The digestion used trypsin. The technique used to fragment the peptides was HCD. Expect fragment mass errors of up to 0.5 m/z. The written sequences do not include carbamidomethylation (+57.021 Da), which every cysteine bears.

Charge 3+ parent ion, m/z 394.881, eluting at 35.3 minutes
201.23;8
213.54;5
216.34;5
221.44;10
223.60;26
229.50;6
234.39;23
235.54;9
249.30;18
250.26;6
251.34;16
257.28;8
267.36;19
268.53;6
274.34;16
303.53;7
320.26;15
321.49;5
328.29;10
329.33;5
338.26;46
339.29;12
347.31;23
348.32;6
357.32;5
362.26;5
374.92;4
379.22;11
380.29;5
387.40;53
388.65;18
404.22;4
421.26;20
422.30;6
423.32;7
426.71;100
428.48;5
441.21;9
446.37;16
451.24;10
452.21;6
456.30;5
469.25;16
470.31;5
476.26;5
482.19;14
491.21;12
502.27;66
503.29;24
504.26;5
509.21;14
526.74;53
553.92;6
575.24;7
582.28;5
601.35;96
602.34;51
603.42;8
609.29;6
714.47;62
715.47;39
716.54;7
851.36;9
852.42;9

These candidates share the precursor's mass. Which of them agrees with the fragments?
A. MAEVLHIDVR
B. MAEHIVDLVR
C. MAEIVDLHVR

Answer: B
Matched b and y ions stand at 8 for A, 14 for B and 6 for C.

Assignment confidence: almost certain
Interpreted peaks:
mz,ion
274.34,y2 +VR
387.40,y3 +L
502.27,y4 +D
601.35,y5 +V
714.47,y6 +I
851.36,y7 +H
426.71,y7^2+
491.21,y8^2+ +E
526.74,y9^2+ +A
469.25,b4
582.28,b5 +I
257.28,y2-NH3
451.24,b4-H2O
446.37,b8-H2O^2+
441.21,a4
470.31,b4 iso1
503.29,y4 iso1
602.34,y5 iso1